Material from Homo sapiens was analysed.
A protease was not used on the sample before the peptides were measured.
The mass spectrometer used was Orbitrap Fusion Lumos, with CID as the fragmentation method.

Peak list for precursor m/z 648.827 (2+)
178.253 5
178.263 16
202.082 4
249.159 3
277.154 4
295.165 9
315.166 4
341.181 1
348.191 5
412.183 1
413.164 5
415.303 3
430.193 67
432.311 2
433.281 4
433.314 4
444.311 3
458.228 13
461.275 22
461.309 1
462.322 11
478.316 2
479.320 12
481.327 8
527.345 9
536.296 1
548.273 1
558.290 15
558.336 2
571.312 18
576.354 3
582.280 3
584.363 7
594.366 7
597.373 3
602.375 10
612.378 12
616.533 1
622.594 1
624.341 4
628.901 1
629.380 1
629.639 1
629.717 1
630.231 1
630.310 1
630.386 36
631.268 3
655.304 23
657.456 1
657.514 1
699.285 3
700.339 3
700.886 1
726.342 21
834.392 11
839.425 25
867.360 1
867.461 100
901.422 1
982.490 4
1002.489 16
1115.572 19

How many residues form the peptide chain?
12 amino acid residues.

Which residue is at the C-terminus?
The residue is tyrosine (Y).

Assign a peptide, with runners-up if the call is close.
SNLDPGAALYLY
Assignment confidence: 0.99
Runners-up: none found

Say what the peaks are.
202.082: b2, 277.154: y2-H2O, 295.165: y2, 315.166: b3, 348.191: ALY internal, 412.183: b4-H2O, 413.164: b4-NH3, 430.193: b4, 458.228: y3, 461.275: ALYL internal, 571.312: y4, 655.304: b7, 726.342: b8, 839.425: b9, 867.461: y8, 982.490: y9, 1002.489: b10, 1115.572: b11

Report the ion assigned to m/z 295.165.
m/z 295.165: y2, the last 2 residues (LY), charge 1+.

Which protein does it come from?
BarH-like 1 homeobox protein (BARHL1, Q9BZE3), residues 269 to 280.

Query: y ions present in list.
y2, y3, y4, y8 and y9.